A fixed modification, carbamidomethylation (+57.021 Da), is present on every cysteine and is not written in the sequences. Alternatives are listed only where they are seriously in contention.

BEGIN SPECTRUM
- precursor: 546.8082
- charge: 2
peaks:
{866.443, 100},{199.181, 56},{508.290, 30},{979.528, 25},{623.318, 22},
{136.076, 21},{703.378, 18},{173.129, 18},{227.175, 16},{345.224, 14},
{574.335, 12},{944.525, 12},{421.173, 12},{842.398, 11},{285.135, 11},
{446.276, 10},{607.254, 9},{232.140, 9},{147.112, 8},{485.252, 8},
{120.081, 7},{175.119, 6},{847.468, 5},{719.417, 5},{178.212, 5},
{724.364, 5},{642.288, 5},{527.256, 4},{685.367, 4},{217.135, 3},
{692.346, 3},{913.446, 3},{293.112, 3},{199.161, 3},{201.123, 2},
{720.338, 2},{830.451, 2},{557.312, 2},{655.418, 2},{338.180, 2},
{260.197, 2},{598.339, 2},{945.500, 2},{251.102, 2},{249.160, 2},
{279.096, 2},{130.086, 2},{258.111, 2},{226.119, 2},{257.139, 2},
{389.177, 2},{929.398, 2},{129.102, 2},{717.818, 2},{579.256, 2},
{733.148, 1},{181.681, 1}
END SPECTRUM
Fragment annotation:
| m/z | ion |
|---|---|
| 147.112 | y1 |
| 260.197 | y2 |
| 446.276 | y3 |
| 574.335 | y4 |
| 703.378 | y5 |
| 866.443 | y6 |
| 979.528 | y7 |
| 227.175 | b2 |
| 129.102 | y1-H2O |
| 130.086 | y1-NH3 |
| 557.312 | y4-NH3 |
| 685.367 | y5-H2O |
| 199.181 | a2 |
| 258.111 | internal EQ |
| 293.112 | internal YE |
| 421.173 | internal YEQ |
| 607.254 | internal YEQW |
| 136.076 | imm(Y) |
Best hit: LLYEQWLK (prob. 0.99)
Modifications: none
Backbone bonds with an ion: 7 of 7
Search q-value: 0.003

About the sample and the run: The study covers Spodoptera frugiperda and Trichoplusia ni. Recorded for this sample: strain: High Five; material: cells; extract: tryptic peptides, high pH reversed-phase prefractionated; method: MaxQuant Andromeda peak list, HCD FTMS. Protease: trypsin. Peaks come from MaxQuant's processed lists, in which most multiply charged fragments are given as 1+.